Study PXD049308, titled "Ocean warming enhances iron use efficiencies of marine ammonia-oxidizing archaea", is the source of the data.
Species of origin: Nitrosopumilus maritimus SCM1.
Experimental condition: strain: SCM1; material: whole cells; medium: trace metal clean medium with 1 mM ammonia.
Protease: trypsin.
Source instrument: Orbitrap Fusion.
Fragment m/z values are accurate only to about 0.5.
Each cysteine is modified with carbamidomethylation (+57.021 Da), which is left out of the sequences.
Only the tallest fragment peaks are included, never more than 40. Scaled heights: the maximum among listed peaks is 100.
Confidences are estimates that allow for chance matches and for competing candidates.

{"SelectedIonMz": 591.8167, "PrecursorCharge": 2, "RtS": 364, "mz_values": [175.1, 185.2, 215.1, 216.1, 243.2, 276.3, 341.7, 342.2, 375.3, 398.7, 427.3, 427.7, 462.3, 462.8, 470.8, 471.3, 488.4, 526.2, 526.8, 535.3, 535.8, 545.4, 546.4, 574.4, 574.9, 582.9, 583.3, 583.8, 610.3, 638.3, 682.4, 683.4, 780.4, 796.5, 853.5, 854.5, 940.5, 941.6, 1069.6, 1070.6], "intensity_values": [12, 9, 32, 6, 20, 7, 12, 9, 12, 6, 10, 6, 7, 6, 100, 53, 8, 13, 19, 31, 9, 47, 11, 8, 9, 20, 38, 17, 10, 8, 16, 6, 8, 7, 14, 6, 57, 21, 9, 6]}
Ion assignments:
175.1 → y1 +R
276.3 → y2 +T
375.3 → y3 +V
488.4 → y4 +L
545.4 → y5 +G
682.4 → y6 +H
341.7 → y6^2
796.5 → y7 +N
398.7 → y7^2
853.5 → y8 +G
427.3 → y8^2
940.5 → y9 +S
470.8 → y9^2
1069.6 → y10 +E
535.3 → y10^2
243.2 → b2 +LE
638.3 → b6
526.2 → y10-H2O^2
215.1 → a2
610.3 → a6
780.4 → a8
582.9 → p-H2O^2
546.4 → y5+i
683.4 → y6+i
854.5 → y8+i
941.6 → y9+i
1070.6 → y10+i
Suggested sequence: LESGNHGLVTR
Conf.: high
Chemical formula: C49H83N17O17 | Error: +3.0 ppm | Explained intensity: 72% | Residues whose order the peaks leave open: none